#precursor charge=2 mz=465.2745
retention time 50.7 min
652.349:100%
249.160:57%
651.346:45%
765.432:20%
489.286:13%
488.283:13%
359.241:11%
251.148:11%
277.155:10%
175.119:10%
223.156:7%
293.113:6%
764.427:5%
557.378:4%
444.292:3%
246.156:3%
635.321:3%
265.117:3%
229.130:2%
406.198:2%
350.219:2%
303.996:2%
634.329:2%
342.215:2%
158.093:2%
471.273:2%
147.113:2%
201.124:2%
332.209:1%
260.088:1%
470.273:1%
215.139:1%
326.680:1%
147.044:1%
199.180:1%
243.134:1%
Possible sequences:
- GSDIIIVGR: 85%
- LKEAEIAR: 5%
More than one peptide fits the precursor and some of the fragments.
PTMs: none
Molecular formula: C40H72N12O13
Theoretical neutral mass: 928.5342 Da
Mass error: +0.3 ppm
Neutral mass: 928.534 Da
Order not fixed by the main ion series: G1-D3, I6-G8
Fragment ions, taking the likeliest candidate: 175.119 -> y1, 557.378 -> y5, 444.292 -> y4, 158.093 -> y1-NH3, 260.088 -> b3

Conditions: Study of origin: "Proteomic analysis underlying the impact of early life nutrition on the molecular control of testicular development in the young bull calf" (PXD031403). Sample origin: Bos taurus. Experimental condition: material: testes parenchyma. Enzymatic digestion was performed using trypsin. Precursors were fragmented using HCD; instrument: Q Exactive.